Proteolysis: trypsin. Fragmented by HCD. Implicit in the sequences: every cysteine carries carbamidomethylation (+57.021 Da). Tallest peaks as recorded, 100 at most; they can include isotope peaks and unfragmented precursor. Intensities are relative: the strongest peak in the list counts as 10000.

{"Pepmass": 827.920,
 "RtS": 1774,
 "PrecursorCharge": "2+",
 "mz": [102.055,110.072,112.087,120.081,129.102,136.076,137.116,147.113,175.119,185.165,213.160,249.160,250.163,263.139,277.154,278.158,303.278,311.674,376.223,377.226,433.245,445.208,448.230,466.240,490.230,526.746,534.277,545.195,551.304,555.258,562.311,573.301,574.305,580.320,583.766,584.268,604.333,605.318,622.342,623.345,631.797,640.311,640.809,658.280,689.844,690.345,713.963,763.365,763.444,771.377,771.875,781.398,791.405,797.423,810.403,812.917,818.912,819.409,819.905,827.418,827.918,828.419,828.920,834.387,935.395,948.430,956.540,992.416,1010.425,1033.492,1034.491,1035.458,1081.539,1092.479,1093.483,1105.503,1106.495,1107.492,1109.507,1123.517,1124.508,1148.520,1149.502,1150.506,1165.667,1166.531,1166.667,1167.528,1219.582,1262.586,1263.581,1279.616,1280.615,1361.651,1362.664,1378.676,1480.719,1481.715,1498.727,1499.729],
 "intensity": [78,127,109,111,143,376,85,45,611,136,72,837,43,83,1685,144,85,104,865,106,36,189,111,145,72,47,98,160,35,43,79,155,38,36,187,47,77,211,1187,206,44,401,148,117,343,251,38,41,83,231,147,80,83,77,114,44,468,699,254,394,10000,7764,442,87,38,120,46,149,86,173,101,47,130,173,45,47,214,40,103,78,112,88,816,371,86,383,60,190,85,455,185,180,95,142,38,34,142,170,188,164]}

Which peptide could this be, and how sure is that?
  LYVIGGSNNDAGYRR (confidence 99%)

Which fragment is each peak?
112.09 [immonium R-NH3], 136.08 [immonium Y], 175.12 [y(1)+], 185.17 [int(VI-CO)], 213.16 [int(VI)], 249.16 [a(2)+], 250.16 [a(2)+ 13C], 263.14 [int(YV)], 277.15 [b(2)+], 278.16 [b(2)+ 13C], 376.22 [b(3)+], 377.23 [b(3)+ 13C], 433.25 [int(YVIG)], 448.23 [int(AGYR)], 526.75 [y(9)++], 534.28 [y(4)-NH3+], 551.30 [y(4)+], 555.26 [y(10)++], 583.77 [y(11)++], 584.27 [y(11)++ 13C], 605.32 [y(5)-NH3+], 622.34 [y(5)+], 623.35 [y(5)+ 13C], 631.80 [y(12)-NH3++], 640.31 [y(12)++], 640.81 [y(12)++ 13C], 689.84 [y(13)++], 690.35 [y(13)++ 13C], 771.38 [y(14)++], 771.88 [y(14)++ 13C], 818.91 [precursor-H2O++], 819.41 [precursor-NH3++], 819.91 [precursor-NH3++ 13C], 827.92 [precursor++], 828.42 [precursor++ 13C], 828.92 [precursor++ 13C2], 834.39 [y(7)-NH3+], 948.43 [y(8)-NH3+], 1033.49 [b(10)+], 1034.49 [b(10)+ 13C], 1035.46 [y(9)-NH3+], 1092.48 [y(10)-NH3+], 1093.48 [y(10)-NH3+ 13C], 1109.51 [y(10)+], 1148.52 [y(11)-H2O+], 1149.50 [y(11)-NH3+], 1150.51 [y(11)-NH3+ 13C], 1166.53 [y(11)+], 1167.53 [y(11)+ 13C], 1262.59 [y(12)-NH3+], 1263.58 [y(12)-NH3+ 13C], 1279.62 [y(12)+], 1280.62 [y(12)+ 13C], 1361.65 [y(13)-NH3+], 1362.66 [y(13)-NH3+ 13C], 1378.68 [y(13)+], 1480.72 [b(14)+], 1481.72 [b(14)+ 13C]

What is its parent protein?
Kelch-like protein 22 (KLHL22, Q53GT1), residues 495 to 509.

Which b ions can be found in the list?
b2, b3, b10 and b14.

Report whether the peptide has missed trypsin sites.
1, C-terminal to R14.

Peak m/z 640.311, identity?
The ion y(12)++ accounts for m/z 640.311: the last 12 residues (IGGSNNDAGYRR), charge 2+.